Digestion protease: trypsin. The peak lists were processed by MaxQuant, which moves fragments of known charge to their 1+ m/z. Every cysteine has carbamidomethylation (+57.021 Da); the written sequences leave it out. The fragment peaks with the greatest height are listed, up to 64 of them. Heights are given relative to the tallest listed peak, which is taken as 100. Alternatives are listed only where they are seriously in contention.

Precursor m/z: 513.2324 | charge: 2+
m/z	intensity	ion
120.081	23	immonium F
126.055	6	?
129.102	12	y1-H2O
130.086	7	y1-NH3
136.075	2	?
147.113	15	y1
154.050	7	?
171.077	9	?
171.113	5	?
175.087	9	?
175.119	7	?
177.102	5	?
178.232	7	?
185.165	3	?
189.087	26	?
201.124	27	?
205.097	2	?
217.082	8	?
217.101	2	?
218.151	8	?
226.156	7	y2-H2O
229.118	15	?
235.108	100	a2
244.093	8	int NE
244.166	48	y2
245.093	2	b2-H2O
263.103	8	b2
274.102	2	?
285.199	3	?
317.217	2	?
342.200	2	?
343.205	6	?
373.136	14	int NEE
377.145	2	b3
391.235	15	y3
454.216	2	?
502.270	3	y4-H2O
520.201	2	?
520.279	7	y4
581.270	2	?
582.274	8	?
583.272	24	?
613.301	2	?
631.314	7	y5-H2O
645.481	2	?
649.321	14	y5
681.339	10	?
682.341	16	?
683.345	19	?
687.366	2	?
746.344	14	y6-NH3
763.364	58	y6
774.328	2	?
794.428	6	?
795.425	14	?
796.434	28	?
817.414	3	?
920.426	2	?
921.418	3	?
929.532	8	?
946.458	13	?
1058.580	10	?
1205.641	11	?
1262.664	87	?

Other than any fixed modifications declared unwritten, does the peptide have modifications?
No, none to report.

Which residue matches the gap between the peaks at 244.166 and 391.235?
Subtraction gives 147.069, which matches the residue mass of phenylalanine (F) (147.068).

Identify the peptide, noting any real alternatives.
DFNEEFPK (near certain)

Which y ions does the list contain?
y1, y2, y3, y4, y5 and y6.